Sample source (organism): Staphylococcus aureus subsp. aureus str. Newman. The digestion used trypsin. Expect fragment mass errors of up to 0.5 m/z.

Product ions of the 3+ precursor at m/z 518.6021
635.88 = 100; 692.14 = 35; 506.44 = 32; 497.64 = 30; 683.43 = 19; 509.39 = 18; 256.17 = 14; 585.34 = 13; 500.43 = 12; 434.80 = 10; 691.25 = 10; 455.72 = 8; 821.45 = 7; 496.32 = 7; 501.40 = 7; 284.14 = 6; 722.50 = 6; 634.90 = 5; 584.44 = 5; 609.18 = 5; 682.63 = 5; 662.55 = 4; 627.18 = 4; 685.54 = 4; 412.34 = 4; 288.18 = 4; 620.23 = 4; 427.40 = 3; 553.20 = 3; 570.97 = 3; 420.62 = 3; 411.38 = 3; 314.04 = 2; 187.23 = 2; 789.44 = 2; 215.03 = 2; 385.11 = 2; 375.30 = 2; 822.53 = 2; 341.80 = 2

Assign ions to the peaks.
375.30 = y3 +LSR, 434.80 = y8(2+), 585.34 = y11(2+) +GED, 635.88 = y12(2+) +T, 692.14 = y13(2+) +L, 284.14 = b2 +[+57.0215]-LL, 683.43 = y13-H2O(2+), 553.20 = b5-H2O, 256.17 = a2

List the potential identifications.
[+57.0215]-LLTGEDGEHAVLSR, probability 0.85

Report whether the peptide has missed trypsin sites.
The peptide contains none.

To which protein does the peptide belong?
UPF0355 protein SAV0387 (SAV0387, Q99WJ2), residues 64 to 77.

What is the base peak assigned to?
The ion y12(2+) gives the peak at m/z 635.88; it corresponds to the last 12 residues (TGEDGEHAVLSR), charge 2+.

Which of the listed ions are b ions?
b2.